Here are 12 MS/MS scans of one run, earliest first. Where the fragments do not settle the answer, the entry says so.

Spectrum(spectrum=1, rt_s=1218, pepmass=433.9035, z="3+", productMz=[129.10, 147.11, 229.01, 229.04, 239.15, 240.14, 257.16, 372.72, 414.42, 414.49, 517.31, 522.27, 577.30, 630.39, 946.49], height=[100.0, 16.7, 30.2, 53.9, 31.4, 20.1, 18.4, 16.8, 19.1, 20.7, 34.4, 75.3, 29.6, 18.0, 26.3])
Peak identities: 147.11 y1 +K, 517.31 y4 +DRV, 630.39 y5 +L, 372.72 y6^2+ +N, 946.49 y8 +SN[Deamidated], 522.27 y9^2+ +P, 257.16 b2 +KQ, 577.30 b10^2+, 129.10 y1-18, 239.15 b2-18, 240.14 b2-17
Leading candidate: KQPSN[Deamidated]NLDRVK 0.80; else KQPSNN[Deamidated]LDRVK 0.15
Too few site-determining ions to place the modification firmly.

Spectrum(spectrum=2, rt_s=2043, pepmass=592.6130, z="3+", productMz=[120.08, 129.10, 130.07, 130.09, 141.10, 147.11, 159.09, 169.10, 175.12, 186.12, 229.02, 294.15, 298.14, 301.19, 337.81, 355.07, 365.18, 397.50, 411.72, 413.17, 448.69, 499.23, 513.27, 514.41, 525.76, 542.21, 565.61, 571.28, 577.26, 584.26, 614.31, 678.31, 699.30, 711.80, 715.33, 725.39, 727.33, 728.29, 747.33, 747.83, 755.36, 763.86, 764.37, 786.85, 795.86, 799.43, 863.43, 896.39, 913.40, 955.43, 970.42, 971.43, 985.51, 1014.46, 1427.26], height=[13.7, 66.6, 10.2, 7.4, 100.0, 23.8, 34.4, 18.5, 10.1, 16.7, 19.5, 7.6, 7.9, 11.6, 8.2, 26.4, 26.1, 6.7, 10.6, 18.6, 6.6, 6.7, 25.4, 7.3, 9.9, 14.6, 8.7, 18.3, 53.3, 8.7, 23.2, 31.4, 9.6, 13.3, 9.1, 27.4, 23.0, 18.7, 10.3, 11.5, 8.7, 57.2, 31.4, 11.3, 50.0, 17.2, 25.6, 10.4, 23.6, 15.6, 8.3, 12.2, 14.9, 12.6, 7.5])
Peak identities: 147.11 y1 +K, 294.15 y2 +M[Oxidation], 365.18 y3 +A, 577.26 y5 +PD, 678.31 y6 +T, 863.43 y8 +GK, 711.80 y12^2+, 747.33 y13^2+ +A, 795.86 y14^2+ +P, 186.12 b1 +[Carbamidomethyl]-K, 727.33 b6, 913.40 b7 +W, 970.42 b8 +G, 129.10 y1-18, 130.09 y1-17, 301.19 y3-64, 513.27 y5-64, 614.31 y6-64, 799.43 y8-64, 985.51 y9-64, 763.86 y14-64^2+, 786.85 y14-18^2+, 169.10 b3-17^2+, 896.39 b7-17, 448.69 b7-17^2+, 571.28 precursor-64^3+, 298.14 int. PAE, 413.17 int. PAED, 542.21 int. PAEDE, 159.09 W immonium, 747.83 y13^2+ isotope
Leading candidate: [Carbamidomethyl]-KPAEDEWGKTPDAM[Oxidation]K 0.55; else K[Carbamidomethyl]PAEDEWGKTPDAM[Oxidation]K 0.35
Too few site-determining ions to place the modification firmly.

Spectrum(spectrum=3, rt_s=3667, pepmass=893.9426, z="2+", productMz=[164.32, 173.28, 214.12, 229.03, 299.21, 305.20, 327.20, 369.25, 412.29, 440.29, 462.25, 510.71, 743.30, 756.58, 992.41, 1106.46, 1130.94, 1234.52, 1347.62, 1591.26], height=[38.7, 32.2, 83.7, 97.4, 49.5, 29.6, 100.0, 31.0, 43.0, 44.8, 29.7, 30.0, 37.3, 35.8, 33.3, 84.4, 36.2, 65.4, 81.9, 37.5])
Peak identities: 462.25 y4, 992.41 y9, 1106.46 y10 +N, 1234.52 y11 +Q, 1347.62 y12 +L, 214.12 b3 +AAA, 327.20 b4 +L, 440.29 b5 +L, 299.21 a4, 412.29 a5, 369.25 int. AALL
Leading candidate: AAALLLQNDN[Deamidated]NADVESK 0.45; else AAALLLQNDNN[Deamidated]ADVESK 0.40
Too few site-determining ions to place the modification firmly.

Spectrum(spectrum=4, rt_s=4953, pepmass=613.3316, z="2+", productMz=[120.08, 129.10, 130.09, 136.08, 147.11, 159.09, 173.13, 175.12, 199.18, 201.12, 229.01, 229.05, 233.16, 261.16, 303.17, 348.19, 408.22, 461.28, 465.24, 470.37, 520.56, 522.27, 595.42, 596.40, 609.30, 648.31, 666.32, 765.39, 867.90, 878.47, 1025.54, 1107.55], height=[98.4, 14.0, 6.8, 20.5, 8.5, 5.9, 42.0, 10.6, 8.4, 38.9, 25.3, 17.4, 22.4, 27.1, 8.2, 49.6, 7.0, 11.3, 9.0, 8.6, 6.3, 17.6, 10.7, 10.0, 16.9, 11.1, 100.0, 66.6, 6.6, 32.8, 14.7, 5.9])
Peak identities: 147.11 y1 +K, 261.16 y3 +GG, 408.22 y4 +F, 465.24 y5 +G, 522.27 y6 +G, 609.30 y7 +S, 666.32 y8 +G, 765.39 y9 +V, 878.47 y10 +L, 1025.54 y11 +F, 201.12 b2 +SL, 348.19 b3 +F, 461.28 b4 +L, 129.10 y1-18, 130.09 y1-17, 648.31 y8-18, 173.13 a2, 120.08 F immonium
Leading candidate: SLFLVGSGGFGGK 0.99

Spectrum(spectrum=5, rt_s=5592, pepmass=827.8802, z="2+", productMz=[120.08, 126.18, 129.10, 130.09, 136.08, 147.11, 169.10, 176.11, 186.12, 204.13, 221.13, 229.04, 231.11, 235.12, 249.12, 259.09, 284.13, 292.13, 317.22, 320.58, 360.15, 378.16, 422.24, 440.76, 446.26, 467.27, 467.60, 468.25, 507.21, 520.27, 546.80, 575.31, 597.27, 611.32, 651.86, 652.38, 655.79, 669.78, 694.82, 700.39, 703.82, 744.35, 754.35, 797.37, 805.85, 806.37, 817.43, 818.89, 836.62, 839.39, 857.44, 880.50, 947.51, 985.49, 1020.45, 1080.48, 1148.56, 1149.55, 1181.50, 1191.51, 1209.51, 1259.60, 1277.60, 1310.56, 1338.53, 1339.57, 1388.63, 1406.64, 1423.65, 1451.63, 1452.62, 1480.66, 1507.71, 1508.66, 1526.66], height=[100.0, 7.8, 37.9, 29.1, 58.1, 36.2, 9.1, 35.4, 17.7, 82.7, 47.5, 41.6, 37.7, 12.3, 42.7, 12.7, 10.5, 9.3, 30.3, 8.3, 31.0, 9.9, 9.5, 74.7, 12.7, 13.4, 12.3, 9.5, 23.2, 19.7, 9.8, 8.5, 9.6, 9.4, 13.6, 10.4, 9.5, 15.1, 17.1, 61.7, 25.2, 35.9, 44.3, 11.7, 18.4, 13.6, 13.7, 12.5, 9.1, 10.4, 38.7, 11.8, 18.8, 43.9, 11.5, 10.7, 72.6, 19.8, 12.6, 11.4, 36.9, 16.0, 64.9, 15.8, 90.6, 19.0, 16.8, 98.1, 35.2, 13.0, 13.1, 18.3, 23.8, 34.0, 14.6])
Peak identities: none
Leading candidate: no reliable match

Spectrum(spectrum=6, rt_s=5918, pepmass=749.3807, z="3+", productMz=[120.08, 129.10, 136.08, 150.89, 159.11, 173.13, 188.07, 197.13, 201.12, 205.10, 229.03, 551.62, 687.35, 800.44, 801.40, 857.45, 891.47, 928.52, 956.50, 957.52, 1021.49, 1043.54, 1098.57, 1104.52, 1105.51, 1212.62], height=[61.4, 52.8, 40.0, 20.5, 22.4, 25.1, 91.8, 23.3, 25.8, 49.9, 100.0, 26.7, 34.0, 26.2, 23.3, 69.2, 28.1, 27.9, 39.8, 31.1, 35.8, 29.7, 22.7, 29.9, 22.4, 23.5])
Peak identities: 205.10 y1 +W, 1104.52 y9, 687.35 b6, 800.44 b7 +L, 857.45 b8 +G, 1043.54 b10 +VS, 801.40 b15-18^2+, 120.08 F immonium
Leading candidate: KLGC[Carbamidomethyl]EVLGVSVDSQFTHLAW 0.90

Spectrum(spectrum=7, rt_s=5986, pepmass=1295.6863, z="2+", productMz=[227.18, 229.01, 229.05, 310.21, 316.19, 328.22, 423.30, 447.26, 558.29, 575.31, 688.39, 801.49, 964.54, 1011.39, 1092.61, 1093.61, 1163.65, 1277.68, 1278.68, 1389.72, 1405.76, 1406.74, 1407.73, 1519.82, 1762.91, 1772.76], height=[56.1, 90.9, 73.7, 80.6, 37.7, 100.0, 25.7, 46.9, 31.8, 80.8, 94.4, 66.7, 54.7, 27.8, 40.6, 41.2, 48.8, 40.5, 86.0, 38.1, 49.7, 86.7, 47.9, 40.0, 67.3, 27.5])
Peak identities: 447.26 y4, 575.31 y5 +Q, 688.39 y6 +L, 801.49 y7 +L, 964.54 y8 +Y, 1092.61 y9 +Q, 1163.65 y10 +A, 1278.68 y11 +N[Deamidated], 1406.74 y12 +Q, 1519.82 y13 +I, 1762.91 y15 +DQ, 227.18 b2 +II, 328.22 b3 +T, 316.19 y3-17, 558.29 y5-17, 1389.72 y12-17, 310.21 b3-18, 423.30 b4-18, 1093.61 y9 isotope
Leading candidate: IITITGTQDQIQN[Deamidated]AQYLLQNSVK 0.85; else IITITGTQDQIQ[Deamidated]NAQYLLQNSVK 0.10
Too few site-determining ions to place the modification firmly.

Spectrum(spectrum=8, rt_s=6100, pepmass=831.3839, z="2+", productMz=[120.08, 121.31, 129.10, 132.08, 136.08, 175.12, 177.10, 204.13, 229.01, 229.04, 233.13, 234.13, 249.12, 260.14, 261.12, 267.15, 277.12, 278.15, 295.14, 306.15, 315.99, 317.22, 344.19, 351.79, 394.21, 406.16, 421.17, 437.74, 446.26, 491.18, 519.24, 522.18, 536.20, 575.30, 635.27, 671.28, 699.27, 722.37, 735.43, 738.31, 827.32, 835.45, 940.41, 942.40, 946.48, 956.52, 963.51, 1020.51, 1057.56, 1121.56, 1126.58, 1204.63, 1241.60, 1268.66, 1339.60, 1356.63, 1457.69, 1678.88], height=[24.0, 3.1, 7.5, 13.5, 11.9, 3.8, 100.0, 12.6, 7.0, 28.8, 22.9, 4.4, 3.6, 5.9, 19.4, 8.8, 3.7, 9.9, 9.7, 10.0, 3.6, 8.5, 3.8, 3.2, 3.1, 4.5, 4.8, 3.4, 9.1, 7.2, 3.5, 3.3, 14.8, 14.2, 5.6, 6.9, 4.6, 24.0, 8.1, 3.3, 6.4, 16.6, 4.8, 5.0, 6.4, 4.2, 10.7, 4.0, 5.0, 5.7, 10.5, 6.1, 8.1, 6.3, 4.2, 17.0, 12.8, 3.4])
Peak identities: 204.13 y2 +GK, 317.22 y3 +L, 446.26 y4 +E, 575.30 y5 +E, 722.37 y6 +F, 835.45 y7 +L, 963.51 y8 +Q, 1126.58 y9 +Y, 1241.60 y10 +D, 1356.63 y11 +D, 1457.69 y12 +T, 306.15 b2 +[Carbamidomethyl]-FT, 421.17 b3 +D, 536.20 b4 +D, 699.27 b5 +Y, 827.32 b6 +Q, 940.41 b7 +L, 129.10 y1-18, 946.48 y8-17, 1339.60 y11-17, 177.10 a1, 278.15 a2, 249.12 int. FE-28, 277.12 int. FE, 406.16 int. FEE, 120.08 F immonium, 136.08 Y immonium
Leading candidate: [Carbamidomethyl]-FTDDYQLFEELGK 0.85

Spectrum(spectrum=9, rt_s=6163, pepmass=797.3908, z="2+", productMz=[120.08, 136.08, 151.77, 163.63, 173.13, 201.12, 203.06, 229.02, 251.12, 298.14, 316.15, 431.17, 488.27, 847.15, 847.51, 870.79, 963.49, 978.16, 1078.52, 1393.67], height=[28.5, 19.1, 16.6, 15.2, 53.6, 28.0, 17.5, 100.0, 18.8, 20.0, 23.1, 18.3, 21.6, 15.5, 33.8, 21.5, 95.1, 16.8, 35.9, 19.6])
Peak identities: 963.49 y9, 1078.52 y10 +D, 1393.67 y13 +DSL, 201.12 b2 +SL, 316.15 b3 +D, 298.14 b3-18, 173.13 a2, 203.06 int. DS
Leading candidate: SLDSLDPAGLLTS[Phospho]PK 0.70; else SLDSLDPAGLLT[Phospho]SPK 0.15
Too few site-determining ions to place the modification firmly.

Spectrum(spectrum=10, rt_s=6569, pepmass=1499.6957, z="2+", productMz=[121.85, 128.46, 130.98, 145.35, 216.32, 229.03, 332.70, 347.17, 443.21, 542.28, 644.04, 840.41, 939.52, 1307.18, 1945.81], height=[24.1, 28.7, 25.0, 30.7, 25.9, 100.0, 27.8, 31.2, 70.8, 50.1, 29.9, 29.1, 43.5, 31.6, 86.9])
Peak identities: 347.17 y3 +GDR, 1945.81 y17, 443.21 b4, 542.28 b5 +V, 939.52 b9
Leading candidate: DVLDVIGQVLPEATTTAFEYEDEDGDR isolated at M+1 0.60

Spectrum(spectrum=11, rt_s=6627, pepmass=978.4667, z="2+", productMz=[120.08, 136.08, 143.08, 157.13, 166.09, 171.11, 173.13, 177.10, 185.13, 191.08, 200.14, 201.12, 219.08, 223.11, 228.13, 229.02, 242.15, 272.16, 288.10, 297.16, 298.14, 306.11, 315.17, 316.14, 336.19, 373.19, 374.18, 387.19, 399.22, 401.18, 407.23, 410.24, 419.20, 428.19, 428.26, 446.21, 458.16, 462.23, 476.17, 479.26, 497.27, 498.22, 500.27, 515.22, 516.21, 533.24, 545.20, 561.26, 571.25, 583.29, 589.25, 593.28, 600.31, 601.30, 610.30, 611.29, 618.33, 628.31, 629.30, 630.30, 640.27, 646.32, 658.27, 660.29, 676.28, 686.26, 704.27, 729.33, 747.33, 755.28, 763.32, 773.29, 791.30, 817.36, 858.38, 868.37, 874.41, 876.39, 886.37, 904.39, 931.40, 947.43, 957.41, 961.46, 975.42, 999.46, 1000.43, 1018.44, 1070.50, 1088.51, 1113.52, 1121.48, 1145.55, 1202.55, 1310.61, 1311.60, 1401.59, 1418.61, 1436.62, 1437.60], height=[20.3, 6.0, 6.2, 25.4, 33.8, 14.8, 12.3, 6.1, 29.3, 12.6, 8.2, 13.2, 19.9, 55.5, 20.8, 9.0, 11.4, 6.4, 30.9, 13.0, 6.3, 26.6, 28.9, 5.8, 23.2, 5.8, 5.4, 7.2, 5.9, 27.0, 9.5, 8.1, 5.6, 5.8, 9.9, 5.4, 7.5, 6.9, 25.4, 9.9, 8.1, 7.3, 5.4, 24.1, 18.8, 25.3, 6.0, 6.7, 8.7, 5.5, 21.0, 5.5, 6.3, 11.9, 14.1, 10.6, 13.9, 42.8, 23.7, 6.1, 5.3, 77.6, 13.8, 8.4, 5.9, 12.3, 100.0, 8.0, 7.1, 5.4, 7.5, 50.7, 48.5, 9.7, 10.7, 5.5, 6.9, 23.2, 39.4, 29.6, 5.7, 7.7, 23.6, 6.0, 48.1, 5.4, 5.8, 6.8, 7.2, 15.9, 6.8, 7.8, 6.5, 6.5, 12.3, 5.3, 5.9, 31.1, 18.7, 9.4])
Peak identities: 166.09 y1 +F, 223.11 y2 +G, 336.19 y3 +L, 407.23 y4 +A, 1310.61 y12, 219.08 b2 +SM, 306.11 b3 +S, 419.20 b4 +I, 533.24 b5 +N, 646.32 b6 +L, 874.41 b8 +PM, 961.46 b9 +S, 1121.48 b10 +C[Carbamidomethyl], 1436.62 b13 +LDS, 288.10 b3-18, 401.18 b4-18, 515.22 b5-18, 516.21 b5-17, 628.31 b6-18, 629.30 b6-17, 1418.61 b13-18, 191.08 a2, 618.33 a6, 242.15 int. ALG, 272.16 int. SIA, 297.16 int. SIN-18, 315.17 int. SIN, 387.19 int. DSIA, 446.21 int. MSIN, 589.25 int. PMSC[Carbamidomethyl]L, 704.27 int. PMSC[Carbamidomethyl]LD, 120.08 F immonium
Leading candidate: SMSINLPMSC[Carbamidomethyl]LDSIALGF 0.99

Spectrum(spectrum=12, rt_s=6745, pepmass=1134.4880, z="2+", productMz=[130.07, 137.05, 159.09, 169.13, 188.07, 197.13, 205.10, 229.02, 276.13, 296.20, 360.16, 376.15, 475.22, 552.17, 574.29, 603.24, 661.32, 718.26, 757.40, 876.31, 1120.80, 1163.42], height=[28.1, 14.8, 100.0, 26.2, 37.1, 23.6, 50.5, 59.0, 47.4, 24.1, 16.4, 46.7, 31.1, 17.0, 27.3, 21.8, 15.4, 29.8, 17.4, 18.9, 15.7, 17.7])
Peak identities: 205.10 y1 +W, 276.13 y2 +A, 376.15 b3 +DYP, 475.22 b4 +V, 574.29 b5 +V, 661.32 b6 +S, 169.13 int. PV-28, 197.13 int. PV, 296.20 int. PVV, 360.16 int. DPF, 603.24 int. PFDQD, 718.26 int. PFDQDD, 159.09 W immonium
Leading candidate: DYPVVSIEDPFDQDDWAAW 0.90

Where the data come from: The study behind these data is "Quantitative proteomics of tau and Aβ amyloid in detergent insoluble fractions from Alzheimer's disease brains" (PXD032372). The sample is from Homo sapiens. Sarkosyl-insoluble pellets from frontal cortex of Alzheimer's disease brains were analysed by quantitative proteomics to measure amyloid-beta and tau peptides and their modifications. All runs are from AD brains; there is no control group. Recorded for this sample: material: frontal cortex; clinical group: Alzheimer's disease. Proteolytic enzyme: trypsin. The fragmentation method was HCD, and the measurements were made on Orbitrap Eclipse.